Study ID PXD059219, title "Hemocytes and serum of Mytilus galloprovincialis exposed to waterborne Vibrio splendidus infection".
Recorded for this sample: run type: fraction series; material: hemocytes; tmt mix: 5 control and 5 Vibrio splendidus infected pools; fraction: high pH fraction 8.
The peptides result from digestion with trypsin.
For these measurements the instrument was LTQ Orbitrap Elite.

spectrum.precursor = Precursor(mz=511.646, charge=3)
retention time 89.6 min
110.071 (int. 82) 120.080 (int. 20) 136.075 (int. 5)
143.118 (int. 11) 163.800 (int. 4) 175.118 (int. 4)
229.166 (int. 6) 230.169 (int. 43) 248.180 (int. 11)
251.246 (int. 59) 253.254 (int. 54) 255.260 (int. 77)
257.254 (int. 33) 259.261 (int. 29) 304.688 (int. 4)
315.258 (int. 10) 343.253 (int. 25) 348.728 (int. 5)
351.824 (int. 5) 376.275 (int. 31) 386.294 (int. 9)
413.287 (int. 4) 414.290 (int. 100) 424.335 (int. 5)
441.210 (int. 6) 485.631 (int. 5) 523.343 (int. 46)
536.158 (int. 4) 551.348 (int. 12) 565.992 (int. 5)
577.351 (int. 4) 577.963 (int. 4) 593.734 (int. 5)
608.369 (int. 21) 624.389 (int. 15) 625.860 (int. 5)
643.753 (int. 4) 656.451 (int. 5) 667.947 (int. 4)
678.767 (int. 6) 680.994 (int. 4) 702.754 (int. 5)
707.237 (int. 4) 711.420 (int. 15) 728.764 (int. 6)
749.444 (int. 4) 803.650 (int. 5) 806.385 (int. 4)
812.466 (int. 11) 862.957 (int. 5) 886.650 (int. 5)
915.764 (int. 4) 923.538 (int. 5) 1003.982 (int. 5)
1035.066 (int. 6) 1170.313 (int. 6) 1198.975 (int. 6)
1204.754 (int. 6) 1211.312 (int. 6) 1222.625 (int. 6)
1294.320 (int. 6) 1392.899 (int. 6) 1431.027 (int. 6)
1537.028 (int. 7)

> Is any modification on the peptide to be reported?
Affirmative: a TMT 6/10/11-plex tag on the N-terminus and a TMT 6/10/11-plex tag on K10.

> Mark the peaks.
376.275  y1+
523.343  y2+
624.389  y3+
711.420  y4+
812.466  y5+
343.253  b1+
414.290  b2+
551.348  b3+
608.369  b4+
304.688  b4++
315.258  a1+
386.294  a2+
110.071  immonium H
120.080  immonium F
230.169  whole tag

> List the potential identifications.
[TMT6plex]-IAHGLTSTFK[TMT6plex] (0.99)

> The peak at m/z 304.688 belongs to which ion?
The ion observed at m/z 304.688 is b4++. It represents the first 4 residues (IAHG), charge 2+.

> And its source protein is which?
CUB and sushi domain-containing protein (MGAL_10B040707, A0A8B6EUP0), residues 3220 to 3229.